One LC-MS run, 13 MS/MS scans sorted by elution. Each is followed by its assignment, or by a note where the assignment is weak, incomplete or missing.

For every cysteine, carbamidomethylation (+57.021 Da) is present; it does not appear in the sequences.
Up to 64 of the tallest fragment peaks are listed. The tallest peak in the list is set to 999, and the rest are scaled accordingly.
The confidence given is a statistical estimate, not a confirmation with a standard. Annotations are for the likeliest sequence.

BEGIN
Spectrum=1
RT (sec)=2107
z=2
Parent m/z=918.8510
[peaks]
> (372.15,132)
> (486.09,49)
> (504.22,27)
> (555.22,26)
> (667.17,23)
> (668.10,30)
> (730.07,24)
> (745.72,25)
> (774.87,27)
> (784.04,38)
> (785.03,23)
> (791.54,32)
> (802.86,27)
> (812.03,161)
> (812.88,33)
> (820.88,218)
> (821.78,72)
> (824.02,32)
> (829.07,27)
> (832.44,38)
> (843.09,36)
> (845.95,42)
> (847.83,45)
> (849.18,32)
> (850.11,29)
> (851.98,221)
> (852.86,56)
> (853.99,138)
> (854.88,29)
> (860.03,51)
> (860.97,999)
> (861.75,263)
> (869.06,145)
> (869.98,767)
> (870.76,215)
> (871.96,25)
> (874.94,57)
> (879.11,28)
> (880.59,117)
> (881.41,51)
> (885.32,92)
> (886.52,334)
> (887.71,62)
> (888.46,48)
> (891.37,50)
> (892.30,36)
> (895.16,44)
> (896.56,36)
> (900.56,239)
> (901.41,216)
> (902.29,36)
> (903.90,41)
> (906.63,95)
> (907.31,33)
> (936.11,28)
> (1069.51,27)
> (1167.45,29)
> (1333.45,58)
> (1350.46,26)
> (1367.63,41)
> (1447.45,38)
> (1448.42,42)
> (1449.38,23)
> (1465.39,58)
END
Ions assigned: no assignments
Rank 1: no reliable match

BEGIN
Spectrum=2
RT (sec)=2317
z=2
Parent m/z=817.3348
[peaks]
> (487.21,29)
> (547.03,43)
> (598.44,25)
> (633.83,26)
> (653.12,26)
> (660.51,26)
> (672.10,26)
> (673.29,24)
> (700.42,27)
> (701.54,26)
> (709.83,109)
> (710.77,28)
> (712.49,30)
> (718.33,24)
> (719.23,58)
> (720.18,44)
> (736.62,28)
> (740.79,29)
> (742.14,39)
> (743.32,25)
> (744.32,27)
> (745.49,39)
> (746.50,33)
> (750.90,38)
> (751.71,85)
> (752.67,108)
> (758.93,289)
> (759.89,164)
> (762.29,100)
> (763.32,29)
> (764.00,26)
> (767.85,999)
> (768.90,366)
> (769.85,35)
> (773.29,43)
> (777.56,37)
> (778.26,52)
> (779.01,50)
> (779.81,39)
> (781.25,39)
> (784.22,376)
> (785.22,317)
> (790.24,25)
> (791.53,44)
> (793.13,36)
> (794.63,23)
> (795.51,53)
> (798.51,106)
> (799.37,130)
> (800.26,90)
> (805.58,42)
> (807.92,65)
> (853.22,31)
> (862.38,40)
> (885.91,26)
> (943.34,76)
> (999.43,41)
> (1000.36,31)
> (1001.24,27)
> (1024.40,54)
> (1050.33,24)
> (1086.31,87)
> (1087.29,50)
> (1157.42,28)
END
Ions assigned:
999.43	y10
1086.31	y11 +S
1157.42	y12 +A
709.83	y14++ +CT
762.29	b8
773.29	y8-H3PO4
744.32	b8-H2O
767.85	p-H3PO4++
763.32	b8 isotope
1000.36	y10 isotope
1087.29	y11 isotope
Rank 1: VDCTASGAENS[+79.9663]GSLGK selected as M+1
Confidence in the match: toss-up
Other candidates: VDCTASGAENSGS[+79.9663]LGK selected as M+1, long shot

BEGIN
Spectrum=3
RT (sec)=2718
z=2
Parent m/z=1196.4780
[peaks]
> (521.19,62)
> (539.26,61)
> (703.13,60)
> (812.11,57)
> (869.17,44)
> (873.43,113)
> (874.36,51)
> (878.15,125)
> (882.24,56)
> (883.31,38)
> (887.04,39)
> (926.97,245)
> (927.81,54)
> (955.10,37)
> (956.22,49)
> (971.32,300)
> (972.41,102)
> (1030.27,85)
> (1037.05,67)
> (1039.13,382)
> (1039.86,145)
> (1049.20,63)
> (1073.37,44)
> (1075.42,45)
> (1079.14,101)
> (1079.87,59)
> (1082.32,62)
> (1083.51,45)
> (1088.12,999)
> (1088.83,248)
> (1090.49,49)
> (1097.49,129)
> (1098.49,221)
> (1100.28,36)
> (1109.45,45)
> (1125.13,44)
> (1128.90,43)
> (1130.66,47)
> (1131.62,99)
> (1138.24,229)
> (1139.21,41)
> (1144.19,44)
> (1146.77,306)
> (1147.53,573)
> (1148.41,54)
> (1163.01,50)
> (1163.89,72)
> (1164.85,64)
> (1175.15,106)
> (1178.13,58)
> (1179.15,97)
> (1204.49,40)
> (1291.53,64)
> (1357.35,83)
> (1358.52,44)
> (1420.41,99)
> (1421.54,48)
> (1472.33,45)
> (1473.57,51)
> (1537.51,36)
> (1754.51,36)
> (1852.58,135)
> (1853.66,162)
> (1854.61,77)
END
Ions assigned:
971.32	y9
1100.28	y10 +E
1357.35	y13 +GAE
1472.33	y14 +D
1852.58	y18
926.97	y18++
1039.86	y20++ +PQ
1088.12	y21++ +P
1131.62	y22++ +S
539.26	b5
1291.53	b13
1420.41	b14 +E
873.43	y9-H3PO4
1754.51	y18-H3PO4
1030.27	y20-H2O++
1073.37	b11-H2O
878.15	y17++ or y18-H3PO4++
1146.77	p-H3PO4++
972.41	y9 isotope
1358.52	y13 isotope
1421.54	b14 isotope
1853.66	y18 isotope
Rank 1: ESPPQPPADDGAEEPGS[+79.9663]ETSDAK selected as M+1
Confidence in the match: toss-up
Other candidates: ESPPQPPADDGAEEPGSETS[+79.9663]DAK selected as M+1, long shot; ESPPQPPADDGAEEPGSET[+79.9663]SDAK selected as M+1, long shot

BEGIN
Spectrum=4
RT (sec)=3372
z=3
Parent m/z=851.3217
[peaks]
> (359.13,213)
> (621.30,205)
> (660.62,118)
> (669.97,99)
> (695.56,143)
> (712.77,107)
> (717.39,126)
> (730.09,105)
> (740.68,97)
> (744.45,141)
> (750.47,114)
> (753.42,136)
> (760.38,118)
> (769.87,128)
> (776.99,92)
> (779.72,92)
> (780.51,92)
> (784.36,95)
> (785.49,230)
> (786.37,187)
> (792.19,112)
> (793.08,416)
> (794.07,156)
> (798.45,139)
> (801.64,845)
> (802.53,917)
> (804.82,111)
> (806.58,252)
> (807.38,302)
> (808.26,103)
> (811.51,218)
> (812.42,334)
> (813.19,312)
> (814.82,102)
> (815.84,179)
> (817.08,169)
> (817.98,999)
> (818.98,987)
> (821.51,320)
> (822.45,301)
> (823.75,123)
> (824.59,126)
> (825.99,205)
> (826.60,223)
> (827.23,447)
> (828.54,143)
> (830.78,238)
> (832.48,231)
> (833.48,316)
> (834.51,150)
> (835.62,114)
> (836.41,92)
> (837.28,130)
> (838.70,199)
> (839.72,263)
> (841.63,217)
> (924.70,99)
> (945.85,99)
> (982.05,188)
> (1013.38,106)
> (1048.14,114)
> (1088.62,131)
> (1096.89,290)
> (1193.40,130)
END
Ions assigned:
359.13	y3 +PSR
621.30	y5 +DM[+15.9949]
807.38	y6 +W
712.77	y11++
769.87	y12++ +D
827.23	y13++ +D
1013.38	b9
823.75	b15-H3PO4++
1048.14	b18-H3PO4++
1096.89	b18++ or b19-H3PO4++
817.98	p-H3PO4+++
Rank 1: SVDTS[+79.9663]VQTDDEDQDEWDM[+15.9949]PSR selected as M+1
Confidence in the match: long shot
Other candidates: S[+79.9663]VDTSVQTDDEDQDEWDM[+15.9949]PSR selected as M+1, long shot; SVDTSVQT[+79.9663]DDEDQDEWDM[+15.9949]PSR selected as M+1, long shot; SVDT[+79.9663]SVQTDDEDQDEWDM[+15.9949]PSR selected as M+1, long shot

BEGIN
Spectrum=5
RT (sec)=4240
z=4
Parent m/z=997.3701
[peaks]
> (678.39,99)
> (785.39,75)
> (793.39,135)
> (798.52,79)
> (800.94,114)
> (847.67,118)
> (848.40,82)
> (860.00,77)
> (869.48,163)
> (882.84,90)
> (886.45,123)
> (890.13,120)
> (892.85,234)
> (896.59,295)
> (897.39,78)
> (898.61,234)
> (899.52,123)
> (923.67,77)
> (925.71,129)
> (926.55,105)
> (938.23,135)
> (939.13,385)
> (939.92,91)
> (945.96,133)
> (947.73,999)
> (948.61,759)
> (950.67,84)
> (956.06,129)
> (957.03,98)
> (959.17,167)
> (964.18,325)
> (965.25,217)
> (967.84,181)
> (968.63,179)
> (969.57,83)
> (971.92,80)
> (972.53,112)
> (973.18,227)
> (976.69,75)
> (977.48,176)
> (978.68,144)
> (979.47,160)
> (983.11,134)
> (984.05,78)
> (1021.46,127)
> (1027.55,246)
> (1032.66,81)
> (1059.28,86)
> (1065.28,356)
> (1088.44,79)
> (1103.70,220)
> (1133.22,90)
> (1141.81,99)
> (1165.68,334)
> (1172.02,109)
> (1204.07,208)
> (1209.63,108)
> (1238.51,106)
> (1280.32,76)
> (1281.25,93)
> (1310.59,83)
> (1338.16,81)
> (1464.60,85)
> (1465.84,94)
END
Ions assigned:
678.39	y5
793.39	y6 +D
1021.46	y8 +DL
1310.59	y10 +CE
798.52	b14++
925.71	b16++ +SS[+79.9663]
1238.51	b21++
1165.68	b29+++
860.00	b23-H3PO4+++
1065.28	b9 or b27+++
1103.70	y18-H3PO4++ or b28+++
Rank 1: ADTS[+79.9663]HDSRDSSDLQSS[+79.9663]HCTLDEACEDLDWDTEK selected as M+1
Confidence in the match: long shot
Other candidates: ADTSHDSRDSS[+79.9663]DLQSS[+79.9663]HCTLDEACEDLDWDTEK selected as M+1, long shot; ADTS[+79.9663]HDSRDSSDLQS[+79.9663]SHCTLDEACEDLDWDTEK selected as M+1, long shot; ADTSHDSRDSS[+79.9663]DLQS[+79.9663]SHCTLDEACEDLDWDTEK selected as M+1, long shot

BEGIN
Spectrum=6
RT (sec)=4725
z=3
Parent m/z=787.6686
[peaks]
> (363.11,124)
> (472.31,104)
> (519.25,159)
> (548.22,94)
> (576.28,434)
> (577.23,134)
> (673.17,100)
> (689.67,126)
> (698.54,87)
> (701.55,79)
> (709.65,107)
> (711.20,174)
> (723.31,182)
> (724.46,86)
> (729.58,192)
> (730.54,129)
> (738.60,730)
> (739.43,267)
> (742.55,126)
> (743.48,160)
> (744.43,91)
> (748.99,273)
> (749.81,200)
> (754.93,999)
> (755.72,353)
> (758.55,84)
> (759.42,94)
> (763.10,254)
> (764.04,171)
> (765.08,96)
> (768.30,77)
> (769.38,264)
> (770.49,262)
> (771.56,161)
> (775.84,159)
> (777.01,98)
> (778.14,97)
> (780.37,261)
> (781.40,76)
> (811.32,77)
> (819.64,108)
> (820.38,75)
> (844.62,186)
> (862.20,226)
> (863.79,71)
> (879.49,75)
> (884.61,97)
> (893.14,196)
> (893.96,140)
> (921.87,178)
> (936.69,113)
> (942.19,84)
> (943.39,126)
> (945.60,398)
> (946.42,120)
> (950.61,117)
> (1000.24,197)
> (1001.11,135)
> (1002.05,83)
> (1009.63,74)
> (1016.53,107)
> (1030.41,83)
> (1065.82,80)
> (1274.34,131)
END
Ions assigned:
363.11	y3 +MGR
519.25	y5 +GV
576.28	y6 +G
723.31	y7 +F
780.37	y8 +G
943.39	y9 +Y
472.31	y9++
698.54	y13++
763.10	y14++ +E
862.20	y16++ +PT
945.60	y17++ +S[+79.9663]
1009.63	y18++ +Q
1065.82	y19++ +L
711.20	y19+++
709.65	b12++
819.64	b14++ +YG
893.14	b15++ +F
754.93	p-H3PO4+++
577.23	y6 isotope
724.46	y7 isotope
781.40	y8 isotope
Rank 1: NDLQS[+79.9663]PTEHISDYGFGGVMGR selected as M+1
Confidence in the match: toss-up
Other candidates: N[+0.9840]DLQSPT[+79.9663]EHISDYGFGGVMGR, toss-up

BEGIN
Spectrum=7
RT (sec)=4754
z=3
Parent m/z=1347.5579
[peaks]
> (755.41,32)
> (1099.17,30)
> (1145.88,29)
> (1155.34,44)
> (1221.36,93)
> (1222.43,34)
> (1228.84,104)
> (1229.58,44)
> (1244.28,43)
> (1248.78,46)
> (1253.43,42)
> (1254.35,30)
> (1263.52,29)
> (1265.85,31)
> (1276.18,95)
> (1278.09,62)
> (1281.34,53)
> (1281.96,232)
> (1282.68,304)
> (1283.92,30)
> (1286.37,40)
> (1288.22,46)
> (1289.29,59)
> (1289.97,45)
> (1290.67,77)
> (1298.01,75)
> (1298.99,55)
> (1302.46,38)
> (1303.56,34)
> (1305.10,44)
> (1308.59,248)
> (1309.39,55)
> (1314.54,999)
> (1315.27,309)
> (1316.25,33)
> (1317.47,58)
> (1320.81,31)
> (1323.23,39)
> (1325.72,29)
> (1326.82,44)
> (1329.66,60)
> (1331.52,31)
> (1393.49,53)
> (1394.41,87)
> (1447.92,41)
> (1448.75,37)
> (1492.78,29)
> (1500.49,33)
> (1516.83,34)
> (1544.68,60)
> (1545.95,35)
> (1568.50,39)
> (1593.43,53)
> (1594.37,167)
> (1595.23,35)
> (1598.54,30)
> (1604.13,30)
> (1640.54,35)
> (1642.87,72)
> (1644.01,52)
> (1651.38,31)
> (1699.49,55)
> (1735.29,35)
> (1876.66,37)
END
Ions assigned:
1253.43	y9
1598.54	y12 +TED
1263.52	y20++
1594.37	y27++
1642.87	y28++ +P
755.41	b7
1221.36	b23++
1155.34	y9-H3PO4
1500.49	y12-H3PO4
1516.83	y26-H3PO4++
1492.78	b28-H3PO4++
1314.54	p-H3PO4+++
1254.35	y9 isotope
Rank 1: SPLCLALPGHPGALEGRPEEDEDTEDS[+79.9663]EES[+79.9663]DEELR selected as M+2
Confidence in the match: very likely
Other candidates: n/a
Monoisotopic mass: 4037.6399 Da | Backbone bonds with an ion: 5 of 34

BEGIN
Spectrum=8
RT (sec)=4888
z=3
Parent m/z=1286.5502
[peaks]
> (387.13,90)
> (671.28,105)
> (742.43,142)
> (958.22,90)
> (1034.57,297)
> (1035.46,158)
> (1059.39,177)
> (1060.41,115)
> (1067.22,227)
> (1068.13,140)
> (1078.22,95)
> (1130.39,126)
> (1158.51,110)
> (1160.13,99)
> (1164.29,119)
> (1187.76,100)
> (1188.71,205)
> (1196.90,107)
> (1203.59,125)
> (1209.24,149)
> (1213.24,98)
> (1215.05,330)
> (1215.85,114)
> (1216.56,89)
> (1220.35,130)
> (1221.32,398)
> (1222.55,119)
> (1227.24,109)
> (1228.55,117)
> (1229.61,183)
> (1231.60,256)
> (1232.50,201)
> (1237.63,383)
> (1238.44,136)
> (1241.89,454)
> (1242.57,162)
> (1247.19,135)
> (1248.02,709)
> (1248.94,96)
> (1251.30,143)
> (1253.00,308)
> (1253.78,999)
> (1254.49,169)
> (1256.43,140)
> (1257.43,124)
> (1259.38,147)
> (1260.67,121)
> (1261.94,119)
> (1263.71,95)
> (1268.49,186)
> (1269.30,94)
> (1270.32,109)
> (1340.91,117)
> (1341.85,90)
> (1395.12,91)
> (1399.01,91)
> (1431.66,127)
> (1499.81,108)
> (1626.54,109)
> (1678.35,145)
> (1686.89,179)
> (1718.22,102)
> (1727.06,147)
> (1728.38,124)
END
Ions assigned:
387.13	y3 +PDR
671.28	y6 +ANV
742.43	y7 +A
958.22	y9 +SE
1059.39	y10 +T
1130.39	y11 +A
1231.60	y12 +T
1431.66	y14 +SL
1216.56	b11
1248.02	b22-H2O++
1253.78	p-H3PO4+++
1060.41	y10 isotope
1232.50	y12 isotope
Rank 1: QEKS[+79.9663]SDASSESVQTVS[+79.9663]QMEVQSLTATSEAANVPDR selected as M+1
Confidence in the match: long shot
Other candidates: QEKSS[+79.9663]DASSESVQTVS[+79.9663]QMEVQSLTATSEAANVPDR selected as M+1, long shot; QEKSSDAS[+79.9663]SESVQTVS[+79.9663]QMEVQSLTATSEAANVPDR selected as M+1, long shot; QEKSSDASS[+79.9663]ESVQTVS[+79.9663]QMEVQSLTATSEAANVPDR selected as M+1, long shot

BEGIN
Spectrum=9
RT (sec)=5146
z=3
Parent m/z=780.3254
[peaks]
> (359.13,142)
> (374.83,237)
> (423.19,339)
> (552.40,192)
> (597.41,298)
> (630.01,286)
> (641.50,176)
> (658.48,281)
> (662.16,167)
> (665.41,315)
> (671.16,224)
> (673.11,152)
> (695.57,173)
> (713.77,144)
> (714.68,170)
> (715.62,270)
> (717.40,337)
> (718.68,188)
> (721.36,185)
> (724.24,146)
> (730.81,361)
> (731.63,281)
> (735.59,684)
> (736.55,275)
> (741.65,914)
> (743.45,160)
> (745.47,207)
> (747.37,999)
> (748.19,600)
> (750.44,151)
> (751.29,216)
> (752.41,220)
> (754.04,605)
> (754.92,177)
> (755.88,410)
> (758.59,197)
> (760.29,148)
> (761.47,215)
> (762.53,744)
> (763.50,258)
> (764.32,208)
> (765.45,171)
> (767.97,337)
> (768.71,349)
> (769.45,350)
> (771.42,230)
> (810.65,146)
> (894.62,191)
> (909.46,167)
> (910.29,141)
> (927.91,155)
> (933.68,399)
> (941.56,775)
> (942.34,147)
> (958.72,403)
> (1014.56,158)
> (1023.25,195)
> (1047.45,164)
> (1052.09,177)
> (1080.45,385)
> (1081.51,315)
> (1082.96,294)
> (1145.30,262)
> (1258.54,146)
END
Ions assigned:
423.19	y3 +FTR
552.40	y4 +E
665.41	y5 +L
1080.45	y9
597.41	y10++ +I
671.16	y11++ +M[+15.9949]
735.59	y12++ +E
941.56	y16++
1145.30	b10
1258.54	b11 +I
630.01	b11++
658.48	b12++ +G
715.62	b13++ +N
958.72	b17++
359.13	b4-H3PO4
1047.45	b10-H3PO4
730.81	b14-H3PO4++
909.46	y7 or b17-H3PO4++
1023.25	y8 or b18-H2O++
747.37	p-H3PO4+++
1081.51	y9 isotope
Rank 1: S[+79.9663]MSAPSDLEM[+15.9949]IGNEDLEFTR selected as M+1
Confidence in the match: toss-up
Other candidates: SMS[+79.9663]APSDLEM[+15.9949]IGNEDLEFTR selected as M+1, toss-up; SMSAPS[+79.9663]DLEM[+15.9949]IGNEDLEFTR selected as M+1, long shot

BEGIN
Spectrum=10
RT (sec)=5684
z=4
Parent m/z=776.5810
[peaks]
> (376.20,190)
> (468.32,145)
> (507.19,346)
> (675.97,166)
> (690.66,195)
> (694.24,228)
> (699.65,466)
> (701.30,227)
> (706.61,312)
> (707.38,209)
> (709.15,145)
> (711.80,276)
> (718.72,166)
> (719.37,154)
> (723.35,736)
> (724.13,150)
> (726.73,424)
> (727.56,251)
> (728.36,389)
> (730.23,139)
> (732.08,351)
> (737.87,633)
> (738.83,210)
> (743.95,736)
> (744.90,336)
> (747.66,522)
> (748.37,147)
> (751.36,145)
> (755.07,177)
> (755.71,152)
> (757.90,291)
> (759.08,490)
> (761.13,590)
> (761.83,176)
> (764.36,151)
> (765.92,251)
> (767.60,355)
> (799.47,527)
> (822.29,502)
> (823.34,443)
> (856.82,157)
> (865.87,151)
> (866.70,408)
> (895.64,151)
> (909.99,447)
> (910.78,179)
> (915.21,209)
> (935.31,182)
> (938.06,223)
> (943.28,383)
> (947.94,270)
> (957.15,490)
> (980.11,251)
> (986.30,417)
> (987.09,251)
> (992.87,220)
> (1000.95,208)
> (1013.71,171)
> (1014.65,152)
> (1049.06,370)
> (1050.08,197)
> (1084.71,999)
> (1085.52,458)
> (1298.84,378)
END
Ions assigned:
376.20	y3 +TQK
507.19	y4 +M
822.29	y7 +DAE
935.31	y8 +L
468.32	y8++
957.15	b17++
1013.71	b18++ +L
1049.06	b19++ +A
1084.71	b20++ +A
723.35	b20+++
761.13	b21+++ +L
1298.84	b24++ +DAE
909.99	b25+++ +M
761.83	b14-H2O++
947.94	b17-H2O++
799.47	b22+++ or y23-H3PO4+++
Rank 1: KSEPS[+79.9663]S[+79.9663]PDHGSSAIEQDLAALDAEMTQK selected as M+1
Confidence in the match: long shot
Other candidates: KSEPSS[+79.9663]PDHGS[+79.9663]SAIEQDLAALDAEMTQK selected as M+1, long shot; KS[+79.9663]EPSS[+79.9663]PDHGSSAIEQDLAALDAEMTQK selected as M+1, long shot; KSEPSS[+79.9663]PDHGSS[+79.9663]AIEQDLAALDAEMTQK selected as M+1, long shot

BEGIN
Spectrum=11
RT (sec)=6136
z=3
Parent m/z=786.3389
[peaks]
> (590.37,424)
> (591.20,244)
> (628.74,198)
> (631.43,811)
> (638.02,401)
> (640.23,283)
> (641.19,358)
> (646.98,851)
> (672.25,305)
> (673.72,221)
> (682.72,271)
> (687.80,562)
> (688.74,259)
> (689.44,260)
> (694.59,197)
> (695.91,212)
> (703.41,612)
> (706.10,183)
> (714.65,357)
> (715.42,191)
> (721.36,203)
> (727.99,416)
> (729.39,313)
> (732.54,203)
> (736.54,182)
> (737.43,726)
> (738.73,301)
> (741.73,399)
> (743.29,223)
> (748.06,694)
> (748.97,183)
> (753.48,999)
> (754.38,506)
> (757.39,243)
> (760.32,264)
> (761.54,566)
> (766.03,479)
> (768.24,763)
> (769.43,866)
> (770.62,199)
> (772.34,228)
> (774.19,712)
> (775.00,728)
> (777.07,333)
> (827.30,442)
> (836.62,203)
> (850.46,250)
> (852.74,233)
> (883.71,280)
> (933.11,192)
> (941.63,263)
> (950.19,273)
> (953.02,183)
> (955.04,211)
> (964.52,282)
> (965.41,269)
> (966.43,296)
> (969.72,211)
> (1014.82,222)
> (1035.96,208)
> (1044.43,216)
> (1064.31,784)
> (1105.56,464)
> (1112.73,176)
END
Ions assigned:
590.37	y5
703.41	y6 +L
850.46	y7 +F
964.52	y8 +N
646.98	y11++ +NTL
760.32	y13++ +LI
1064.31	b9
640.23	b11++ +NT
827.30	b14++ +LNF
941.63	b16++ +LD
1105.56	b19++ +EAQ
966.43	b9-H3PO4
753.48	p-H3PO4+++
Rank 1: SASS[+79.9663]S[+79.9663]EELINTLNFLDEAQK selected as M+1
Confidence in the match: long shot
Other candidates: SAS[+79.9663]SS[+79.9663]EELINTLNFLDEAQK selected as M+1, long shot; S[+79.9663]ASSS[+79.9663]EELINTLNFLDEAQK selected as M+1, long shot; SAS[+79.9663]S[+79.9663]SEELINTLNFLDEAQK selected as M+1, long shot

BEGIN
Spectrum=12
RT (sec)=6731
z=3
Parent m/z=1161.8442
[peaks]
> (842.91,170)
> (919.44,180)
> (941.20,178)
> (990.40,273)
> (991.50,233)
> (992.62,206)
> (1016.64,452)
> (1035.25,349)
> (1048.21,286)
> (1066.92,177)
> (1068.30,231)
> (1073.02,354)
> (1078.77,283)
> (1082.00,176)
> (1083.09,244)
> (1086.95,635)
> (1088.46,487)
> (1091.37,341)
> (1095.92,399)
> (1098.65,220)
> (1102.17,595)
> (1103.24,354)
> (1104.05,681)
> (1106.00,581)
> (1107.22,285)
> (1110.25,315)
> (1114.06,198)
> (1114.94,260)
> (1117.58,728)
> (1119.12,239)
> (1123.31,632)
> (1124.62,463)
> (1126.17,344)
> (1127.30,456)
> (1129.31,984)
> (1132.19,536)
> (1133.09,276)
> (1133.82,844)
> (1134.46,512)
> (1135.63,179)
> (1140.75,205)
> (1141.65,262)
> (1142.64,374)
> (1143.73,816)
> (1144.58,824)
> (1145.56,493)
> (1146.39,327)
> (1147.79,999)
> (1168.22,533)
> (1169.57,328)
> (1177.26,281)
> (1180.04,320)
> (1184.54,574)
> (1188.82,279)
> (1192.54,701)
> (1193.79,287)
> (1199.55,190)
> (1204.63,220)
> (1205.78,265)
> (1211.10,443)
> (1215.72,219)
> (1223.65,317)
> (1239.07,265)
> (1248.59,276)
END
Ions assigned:
919.44	y9
990.40	y10 +A
1204.63	y12 +TL
1140.75	b20++
1129.31	p-H3PO4+++
Rank 1: HLSNVS[+79.9663]STGS[+79.9663]IDMVDS[+79.9663]PQLATLADEVSASLAK
Confidence in the match: long shot
Other candidates: HLSNVSS[+79.9663]TGS[+79.9663]IDMVDS[+79.9663]PQLATLADEVSASLAK, long shot; HLS[+79.9663]NVSSTGS[+79.9663]IDMVDS[+79.9663]PQLATLADEVSASLAK, long shot; HLSNVS[+79.9663]S[+79.9663]TGSIDMVDS[+79.9663]PQLATLADEVSASLAK, long shot

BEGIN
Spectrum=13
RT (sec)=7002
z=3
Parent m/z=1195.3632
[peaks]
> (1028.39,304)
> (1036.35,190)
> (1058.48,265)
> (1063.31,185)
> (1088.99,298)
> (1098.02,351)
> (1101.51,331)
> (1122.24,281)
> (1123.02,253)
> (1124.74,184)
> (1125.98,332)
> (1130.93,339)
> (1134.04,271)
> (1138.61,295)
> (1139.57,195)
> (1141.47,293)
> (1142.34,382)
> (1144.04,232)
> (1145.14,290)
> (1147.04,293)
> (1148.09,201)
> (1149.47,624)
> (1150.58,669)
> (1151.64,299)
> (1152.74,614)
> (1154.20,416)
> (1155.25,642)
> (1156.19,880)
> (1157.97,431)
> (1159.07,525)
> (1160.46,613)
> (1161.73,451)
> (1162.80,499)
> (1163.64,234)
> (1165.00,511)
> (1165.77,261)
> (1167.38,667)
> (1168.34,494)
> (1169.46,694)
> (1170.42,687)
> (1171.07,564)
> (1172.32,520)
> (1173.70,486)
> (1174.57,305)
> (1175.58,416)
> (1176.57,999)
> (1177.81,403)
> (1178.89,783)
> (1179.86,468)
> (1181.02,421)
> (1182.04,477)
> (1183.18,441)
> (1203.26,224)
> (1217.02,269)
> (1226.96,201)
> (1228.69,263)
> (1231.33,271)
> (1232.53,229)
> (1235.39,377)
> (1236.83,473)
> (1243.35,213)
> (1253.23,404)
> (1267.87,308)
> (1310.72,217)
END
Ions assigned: no assignments
Rank 1: no reliable match

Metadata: The sample analysed here came from Mus musculus. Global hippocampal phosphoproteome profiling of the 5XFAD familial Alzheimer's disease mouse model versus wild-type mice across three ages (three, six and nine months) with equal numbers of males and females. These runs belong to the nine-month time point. Sample conditions: material: hippocampus; time: 9 months of age; extract: TiO2-enriched phosphopeptides. Protein cleavage by trypsin. Instrument and fragmentation method: LTQ Orbitrap Elite, CID. Expect fragment mass errors of up to 0.5 m/z.